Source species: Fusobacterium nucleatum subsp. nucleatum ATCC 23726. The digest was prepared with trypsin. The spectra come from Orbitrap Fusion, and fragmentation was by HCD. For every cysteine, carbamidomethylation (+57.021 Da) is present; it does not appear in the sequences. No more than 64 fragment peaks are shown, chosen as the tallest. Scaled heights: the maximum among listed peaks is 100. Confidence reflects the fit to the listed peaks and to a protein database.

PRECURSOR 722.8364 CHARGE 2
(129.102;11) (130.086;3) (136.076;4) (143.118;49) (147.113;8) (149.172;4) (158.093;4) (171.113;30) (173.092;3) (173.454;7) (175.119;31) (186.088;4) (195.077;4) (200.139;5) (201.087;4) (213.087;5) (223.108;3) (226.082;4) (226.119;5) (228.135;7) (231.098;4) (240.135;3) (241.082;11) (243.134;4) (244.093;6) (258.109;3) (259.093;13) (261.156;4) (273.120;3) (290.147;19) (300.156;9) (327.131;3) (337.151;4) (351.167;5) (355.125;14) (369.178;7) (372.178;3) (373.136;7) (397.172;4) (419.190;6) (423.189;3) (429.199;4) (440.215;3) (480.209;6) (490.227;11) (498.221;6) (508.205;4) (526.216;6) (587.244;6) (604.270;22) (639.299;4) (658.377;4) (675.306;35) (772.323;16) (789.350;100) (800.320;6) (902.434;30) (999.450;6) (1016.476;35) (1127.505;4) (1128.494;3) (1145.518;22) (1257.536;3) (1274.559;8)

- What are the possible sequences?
  GLEENINANAEDR (99%)

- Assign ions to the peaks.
  a2 = 143.12, y1-NH3 = 158.09, b2 = 171.11, internal-AE-CO = 173.09, y1 = 175.12, internal-NA = 186.09, internal-NI-CO = 200.14, internal-AE = 201.09, internal-EN-H2O = 226.08, internal-NI = 228.14, internal-EE-CO = 231.10, internal-EE-H2O = 241.08, internal-LE = 243.13, internal-EN = 244.09, internal-EE = 259.09, y2-NH3 = 273.12, y2 = 290.15, b3 = 300.16, internal-EEN-H2O = 355.13, internal-LEE = 372.18, internal-EEN = 373.14, y3 = 419.19, b4 = 429.20, y4 = 490.23, b5-NH3 = 526.22, y5-NH3 = 587.24, y5 = 604.27, b6-NH3 = 639.30, y6 = 675.31, y7-NH3 = 772.32, y7 = 789.35, y8 = 902.43, y9-NH3 = 999.45, y9 = 1016.48, y10-H2O = 1127.51, y10-NH3 = 1128.49, y10 = 1145.52, y11-NH3 = 1257.54, y11 = 1274.56

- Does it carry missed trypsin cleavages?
  Missed cleavages: none.